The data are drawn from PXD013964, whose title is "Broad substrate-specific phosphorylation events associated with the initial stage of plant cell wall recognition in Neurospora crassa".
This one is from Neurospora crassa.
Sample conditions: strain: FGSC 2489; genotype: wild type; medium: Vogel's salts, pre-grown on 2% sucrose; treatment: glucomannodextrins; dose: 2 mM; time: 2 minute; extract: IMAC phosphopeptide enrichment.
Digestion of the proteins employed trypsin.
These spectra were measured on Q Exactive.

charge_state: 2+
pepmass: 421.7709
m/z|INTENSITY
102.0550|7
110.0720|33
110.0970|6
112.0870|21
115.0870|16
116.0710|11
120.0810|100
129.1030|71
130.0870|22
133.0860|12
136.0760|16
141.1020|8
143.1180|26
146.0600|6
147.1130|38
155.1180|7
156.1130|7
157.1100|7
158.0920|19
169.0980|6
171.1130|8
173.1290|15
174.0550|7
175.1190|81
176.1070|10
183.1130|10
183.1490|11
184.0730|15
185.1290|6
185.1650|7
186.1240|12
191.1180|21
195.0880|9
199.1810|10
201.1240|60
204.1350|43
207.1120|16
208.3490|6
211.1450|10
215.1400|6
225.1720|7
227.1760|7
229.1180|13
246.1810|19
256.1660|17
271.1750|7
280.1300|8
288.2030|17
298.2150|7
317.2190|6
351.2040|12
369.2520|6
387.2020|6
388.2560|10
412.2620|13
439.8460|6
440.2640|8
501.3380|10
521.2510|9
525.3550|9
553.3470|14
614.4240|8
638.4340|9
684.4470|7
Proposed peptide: DLILAAVK (high)
Theoretical neutral mass: 841.5273 Da
Precursor error: -0.1 ppm
Intensity explained: 25%
Bonds covered: 6 of 7
Precursor neutral mass: 841.527 Da
Stretches of unproven order: D1-L2
Ion assignments:
ion	m/z
y1-18	129.1030
y1-17	130.0870
y1	147.1130
a2	201.1240
b2	229.1180
y2	246.1810
y3	317.2190
y4	388.2560
y5	501.3380
y6	614.4240